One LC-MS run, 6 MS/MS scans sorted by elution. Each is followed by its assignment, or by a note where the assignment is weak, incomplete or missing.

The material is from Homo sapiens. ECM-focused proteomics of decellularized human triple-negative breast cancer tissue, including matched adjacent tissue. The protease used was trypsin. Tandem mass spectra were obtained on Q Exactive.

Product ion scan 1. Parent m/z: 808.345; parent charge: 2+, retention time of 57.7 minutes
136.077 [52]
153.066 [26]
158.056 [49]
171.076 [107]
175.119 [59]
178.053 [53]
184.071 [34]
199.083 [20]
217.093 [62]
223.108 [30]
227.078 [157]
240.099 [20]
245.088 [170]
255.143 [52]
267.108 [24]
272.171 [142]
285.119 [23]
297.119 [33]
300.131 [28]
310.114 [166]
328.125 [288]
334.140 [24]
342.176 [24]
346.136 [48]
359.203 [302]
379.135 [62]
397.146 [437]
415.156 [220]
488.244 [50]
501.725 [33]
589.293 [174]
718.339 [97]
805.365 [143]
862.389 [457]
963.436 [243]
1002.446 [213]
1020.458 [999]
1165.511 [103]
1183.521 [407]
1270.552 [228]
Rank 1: [Carbamyl]-GGSTSYGTGSETESPR
Estimated confidence: very likely
Monoisotopic mass: 1614.6758 Da; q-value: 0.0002; Species: Homo sapiens
Fragment annotation:
175.119  y1
272.171  y2
359.203  y3
488.244  y4
589.293  y5
718.339  y6
805.365  y7
862.389  y8
963.436  y9
1020.458  y10
1183.521  y11
1270.552  y12
158.056  b2
245.088  b3
346.136  b4
255.143  y2-NH3
342.176  y3-NH3
1002.446  y10-H2O
501.725  y10-H2O²⁺
1165.511  y11-H2O
227.078  b3-H2O
328.125  b4-H2O
415.156  b5-H2O
217.093  a3
136.077  Imm-Y

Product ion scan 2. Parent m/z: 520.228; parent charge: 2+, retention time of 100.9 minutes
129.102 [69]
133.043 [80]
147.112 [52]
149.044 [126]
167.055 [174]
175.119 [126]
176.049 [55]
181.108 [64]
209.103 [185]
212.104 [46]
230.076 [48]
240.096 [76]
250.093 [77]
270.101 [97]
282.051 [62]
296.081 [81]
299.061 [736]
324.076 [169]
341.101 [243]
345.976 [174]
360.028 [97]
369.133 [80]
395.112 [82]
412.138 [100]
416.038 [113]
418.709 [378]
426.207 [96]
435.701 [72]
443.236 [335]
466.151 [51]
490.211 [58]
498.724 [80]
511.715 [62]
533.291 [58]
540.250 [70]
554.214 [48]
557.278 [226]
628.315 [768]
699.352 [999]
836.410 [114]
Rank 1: [Carbamyl]-C[Carbamidomethyl]HAANPNGR
Estimated confidence: very likely
Monoisotopic mass: 1038.4414 Da; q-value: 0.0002; Species: Homo sapiens
Fragment annotation:
175.119  y1
443.236  y4
557.278  y5
628.315  y6
699.352  y7
836.410  y8
418.709  y8²⁺
341.101  b2
412.138  b3
426.207  y4-NH3
540.250  y5-NH3
176.049  a1
511.715  parent-NH3²⁺
181.108  internal-HA-CO
209.103  internal-HA
212.104  internal-NP
133.043  Imm-C(cam)

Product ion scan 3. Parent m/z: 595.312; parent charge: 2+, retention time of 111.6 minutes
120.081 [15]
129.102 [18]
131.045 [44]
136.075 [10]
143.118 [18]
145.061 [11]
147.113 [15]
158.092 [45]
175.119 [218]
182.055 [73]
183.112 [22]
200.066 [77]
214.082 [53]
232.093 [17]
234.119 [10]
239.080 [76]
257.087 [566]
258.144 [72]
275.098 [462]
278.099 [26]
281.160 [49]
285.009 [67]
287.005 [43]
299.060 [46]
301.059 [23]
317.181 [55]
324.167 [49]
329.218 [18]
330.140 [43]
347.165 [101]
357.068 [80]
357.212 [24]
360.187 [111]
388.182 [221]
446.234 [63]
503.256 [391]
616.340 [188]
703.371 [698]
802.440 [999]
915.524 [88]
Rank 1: [Carbamyl]-SSGIVSLGVGDR
Estimated confidence: very likely
Monoisotopic mass: 1188.6099 Da; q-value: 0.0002; Species: Homo sapiens
Fragment annotation:
175.119  y1
347.165  y3
446.234  y4
503.256  y5
616.340  y6
703.371  y7
802.440  y8
915.524  y9
131.045  b1
275.098  b3
388.182  b4
158.092  y1-NH3
330.140  y3-NH3
200.066  b2-H2O
257.087  b3-H2O
360.187  a4
145.061  internal-SG
258.144  internal-SGI
357.212  internal-SGIV

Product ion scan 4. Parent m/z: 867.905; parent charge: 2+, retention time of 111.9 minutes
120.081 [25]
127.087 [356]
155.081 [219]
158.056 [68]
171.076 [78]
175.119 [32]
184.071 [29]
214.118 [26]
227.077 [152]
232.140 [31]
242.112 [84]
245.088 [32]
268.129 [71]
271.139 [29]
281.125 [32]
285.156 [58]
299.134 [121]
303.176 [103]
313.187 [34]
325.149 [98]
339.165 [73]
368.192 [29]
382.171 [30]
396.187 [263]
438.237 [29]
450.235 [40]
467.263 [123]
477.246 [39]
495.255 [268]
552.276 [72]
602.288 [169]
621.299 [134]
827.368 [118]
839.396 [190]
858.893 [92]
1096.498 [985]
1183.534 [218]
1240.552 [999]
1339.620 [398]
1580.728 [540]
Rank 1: GPP[Oxidation]GP[Oxidation]P[Oxidation]GSSGPP[Oxidation]GPAGATGR
Estimated confidence: long shot
Other possibilities: GPP[Oxidation]GPP[Oxidation]GSSGP[Oxidation]P[Oxidation]GPAGATGR (long shot); GPP[Oxidation]GPP[Oxidation]GSSGPP[Oxidation]GP[Oxidation]AGATGR (long shot)
Positional isomers that this scan does not fully resolve.
Fragment annotation, taking the likeliest candidate:
175.119  y1
232.140  y2
477.246  y11²⁺
1580.728  y18
839.396  y19²⁺
155.081  b2
268.129  b3
325.149  b4
127.087  a2
858.893  parent-H2O²⁺
242.112  internal-SGP
339.165  internal-P[Oxidation]GPA
396.187  internal-P[Oxidation]GPAG

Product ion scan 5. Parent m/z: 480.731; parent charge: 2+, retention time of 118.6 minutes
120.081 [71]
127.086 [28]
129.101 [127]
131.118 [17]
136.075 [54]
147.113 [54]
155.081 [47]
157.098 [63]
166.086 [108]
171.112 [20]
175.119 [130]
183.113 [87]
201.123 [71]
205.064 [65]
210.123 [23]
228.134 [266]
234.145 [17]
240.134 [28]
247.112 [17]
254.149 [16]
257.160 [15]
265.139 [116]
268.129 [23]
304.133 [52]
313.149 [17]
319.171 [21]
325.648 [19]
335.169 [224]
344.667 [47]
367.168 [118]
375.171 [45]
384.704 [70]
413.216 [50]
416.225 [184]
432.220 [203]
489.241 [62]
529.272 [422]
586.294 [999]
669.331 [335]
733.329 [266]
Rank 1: AGVM[Oxidation]GPP[Oxidation]GSR
Estimated confidence: likely
Fragment annotation:
175.119  y1
319.171  y3
432.220  y4
529.272  y5
265.139  y5²⁺
586.294  y6
733.329  y7
367.168  y7²⁺
228.134  b3
375.171  b4
669.331  y7-CH4SO
335.169  y7-CH4SO²⁺
210.123  b3-H2O
127.086  internal-GP-CO
129.101  internal-GV-CO
155.081  internal-GP
157.098  internal-GV
205.064  internal-M[Oxidation]G
247.112  internal-VM[Oxidation]
268.129  internal-GPP[Oxidation]
304.133  internal-GVM[Oxidation]

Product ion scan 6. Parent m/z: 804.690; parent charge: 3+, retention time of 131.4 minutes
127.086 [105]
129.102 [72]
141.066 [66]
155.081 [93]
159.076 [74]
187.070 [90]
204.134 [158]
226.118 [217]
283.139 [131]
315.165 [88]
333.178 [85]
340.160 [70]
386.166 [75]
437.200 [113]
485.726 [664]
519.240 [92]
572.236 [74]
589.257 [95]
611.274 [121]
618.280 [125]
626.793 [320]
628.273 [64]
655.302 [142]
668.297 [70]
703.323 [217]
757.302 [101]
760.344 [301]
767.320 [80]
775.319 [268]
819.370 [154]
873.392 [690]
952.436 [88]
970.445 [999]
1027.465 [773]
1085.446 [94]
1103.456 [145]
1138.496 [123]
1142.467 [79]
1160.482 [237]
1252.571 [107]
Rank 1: unknown